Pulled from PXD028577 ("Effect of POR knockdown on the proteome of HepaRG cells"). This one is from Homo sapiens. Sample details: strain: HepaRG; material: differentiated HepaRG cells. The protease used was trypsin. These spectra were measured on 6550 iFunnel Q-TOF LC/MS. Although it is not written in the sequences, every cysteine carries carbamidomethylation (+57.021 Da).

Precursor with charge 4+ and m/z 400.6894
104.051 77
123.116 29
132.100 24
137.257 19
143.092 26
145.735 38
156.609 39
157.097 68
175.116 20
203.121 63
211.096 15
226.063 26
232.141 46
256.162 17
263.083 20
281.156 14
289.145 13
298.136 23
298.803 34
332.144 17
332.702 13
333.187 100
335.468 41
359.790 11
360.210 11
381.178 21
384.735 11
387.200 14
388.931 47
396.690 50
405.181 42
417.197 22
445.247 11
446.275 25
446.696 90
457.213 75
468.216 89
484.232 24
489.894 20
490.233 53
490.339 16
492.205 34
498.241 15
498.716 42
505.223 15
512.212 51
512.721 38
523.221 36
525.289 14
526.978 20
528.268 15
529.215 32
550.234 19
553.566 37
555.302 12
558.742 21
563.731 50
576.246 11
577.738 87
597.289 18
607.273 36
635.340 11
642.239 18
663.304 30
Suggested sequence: MVGVPAALDMMLTGR with a calcium ion in place of two protons (+37.947 Da) (unlocalised) 90%
Species: Homo sapiens
Precursor neutral mass: 1598.728 Da
What each peak is: {"333.19": "y3", "104.05": "Imm-M", "203.12": "a2", "232.14": "y2", "523.22": "y9(2+)", "607.27": "y11(2+)", "446.28": "y4", "558.74": "y10(2+)", "175.12": "y1", "550.23": "y10-NH3(2+)", "256.16": "int VGV", "387.20": "b4", "555.30": "b6"}